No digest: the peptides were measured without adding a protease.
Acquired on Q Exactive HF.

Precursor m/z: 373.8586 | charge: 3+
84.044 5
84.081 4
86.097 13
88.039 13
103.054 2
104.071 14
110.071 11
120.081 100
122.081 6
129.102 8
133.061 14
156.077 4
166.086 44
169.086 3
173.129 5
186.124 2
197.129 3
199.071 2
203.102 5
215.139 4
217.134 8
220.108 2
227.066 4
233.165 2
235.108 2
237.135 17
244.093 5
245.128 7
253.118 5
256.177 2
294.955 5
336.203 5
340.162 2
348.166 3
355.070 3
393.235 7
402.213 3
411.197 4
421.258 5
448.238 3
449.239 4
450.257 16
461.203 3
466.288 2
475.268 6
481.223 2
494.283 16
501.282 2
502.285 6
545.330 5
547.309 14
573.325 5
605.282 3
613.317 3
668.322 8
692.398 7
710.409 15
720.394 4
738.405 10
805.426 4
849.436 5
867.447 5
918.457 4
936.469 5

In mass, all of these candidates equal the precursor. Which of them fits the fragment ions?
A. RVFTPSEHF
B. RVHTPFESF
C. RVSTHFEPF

B fits best. b and y ions that find a matching peak: 2 for A, 7 for B and 2 for C.

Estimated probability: 0.99
Fragment assignments: 166.086 is y1; 253.118 is y2; 256.177 is b2; 393.235 is b3; 494.283 is b4; 738.405 is b6; 867.447 is b7; 235.108 is y2-H2O; 120.081 is b2-NH3(2+); 573.325 is b5-H2O; 720.394 is b6-H2O; 849.436 is b7-H2O; 936.469 is b8-H2O; 466.288 is a4; 710.409 is a6; 217.134 is internal-PF-CO; 237.135 is internal-VH; 245.128 is internal-PF; 461.203 is internal-PFES; 84.044 is immonium E-H2O; 110.071 is immonium H